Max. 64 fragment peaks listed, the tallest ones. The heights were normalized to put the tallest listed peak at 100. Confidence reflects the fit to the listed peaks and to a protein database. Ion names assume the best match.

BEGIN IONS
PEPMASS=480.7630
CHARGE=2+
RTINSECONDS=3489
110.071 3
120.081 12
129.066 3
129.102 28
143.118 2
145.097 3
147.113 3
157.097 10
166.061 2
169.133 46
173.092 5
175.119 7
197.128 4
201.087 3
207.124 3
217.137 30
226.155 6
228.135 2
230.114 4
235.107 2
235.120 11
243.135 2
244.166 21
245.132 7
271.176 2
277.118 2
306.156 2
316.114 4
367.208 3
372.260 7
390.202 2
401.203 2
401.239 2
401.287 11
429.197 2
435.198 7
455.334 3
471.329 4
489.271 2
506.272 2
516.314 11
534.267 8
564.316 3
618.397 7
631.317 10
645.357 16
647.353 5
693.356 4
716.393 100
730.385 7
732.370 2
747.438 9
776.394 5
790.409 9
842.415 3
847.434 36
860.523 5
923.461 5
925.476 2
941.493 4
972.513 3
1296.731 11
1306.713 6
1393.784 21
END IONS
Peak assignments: 175.119 [y1], 401.287 [y3], 516.314 [y4], 645.357 [y5], 716.393 [y6], 847.434 [y7], 245.132 [b2], 271.176 [y2-NH3], 217.137 [a2], 316.114 [internal AED], 429.197 [internal AEDI]
Peptide: LMAEDILR
Estimated probability: 99%
Modifications: none | Molecular formula: C41H73N11O13S | Theoretical neutral mass: 959.5110 Da | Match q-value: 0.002 | Precursor neutral mass: 959.511 Da | Residues whose order the peaks leave open: none
Apparently also in the isolation window: VGATPVPHAEVLEFVKPK/4 at m/z 480.27, with 147.113 [y1], 157.097 [b2], 228.135 [b3], 244.166 [y2], 372.260 [y3], 471.329 [y4], 618.397 [y5], 747.438 [y6], 860.523 [y7], 1296.731 [y11], 1393.784 [y12]

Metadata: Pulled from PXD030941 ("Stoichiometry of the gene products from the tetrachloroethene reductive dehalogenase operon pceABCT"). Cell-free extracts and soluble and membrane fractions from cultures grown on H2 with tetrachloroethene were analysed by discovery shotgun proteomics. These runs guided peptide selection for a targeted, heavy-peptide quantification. The protease used was trypsin. MS/MS acquired on Orbitrap Exploris 480.